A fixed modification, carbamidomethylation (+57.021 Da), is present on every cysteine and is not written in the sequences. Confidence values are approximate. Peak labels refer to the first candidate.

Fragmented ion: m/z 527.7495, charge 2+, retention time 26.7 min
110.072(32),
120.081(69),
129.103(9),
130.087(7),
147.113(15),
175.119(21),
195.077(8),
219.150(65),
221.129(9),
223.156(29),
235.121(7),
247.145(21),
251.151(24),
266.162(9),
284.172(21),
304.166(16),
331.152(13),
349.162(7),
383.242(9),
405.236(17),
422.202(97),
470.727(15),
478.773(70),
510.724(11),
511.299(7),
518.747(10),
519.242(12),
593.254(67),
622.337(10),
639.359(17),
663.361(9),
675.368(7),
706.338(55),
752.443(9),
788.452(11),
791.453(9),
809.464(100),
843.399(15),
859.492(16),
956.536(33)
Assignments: 175.119: y1 +R | 593.254: y5 | 706.338: y6 +I | 843.399: y7 +H | 422.202: y7^2 | 470.727: y8^2 +P | 349.162: b3 +NPH | 195.077: b2-17 | 331.152: b3-18 | 518.747: precursor-18^2 | 519.242: precursor-17^2 | 110.072: imm. H
Likeliest peptide: NPHISESDR 0.99
PTMs: none; Calculated monoisotopic mass: 1053.4839 Da; Precursor mass error: +0.5 ppm; Cleavages seen: 5 of 8; Neutral mass: 1053.484 Da; Order not shown by the fragments: S5-D8

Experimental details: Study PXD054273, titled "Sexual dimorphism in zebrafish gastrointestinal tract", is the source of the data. Biological source: Danio rerio. Experimental condition: material: gastrointestinal tract. Proteins were subjected to digestion with trypsin. Fragment spectra were generated by HCD and measured on Q Exactive HF.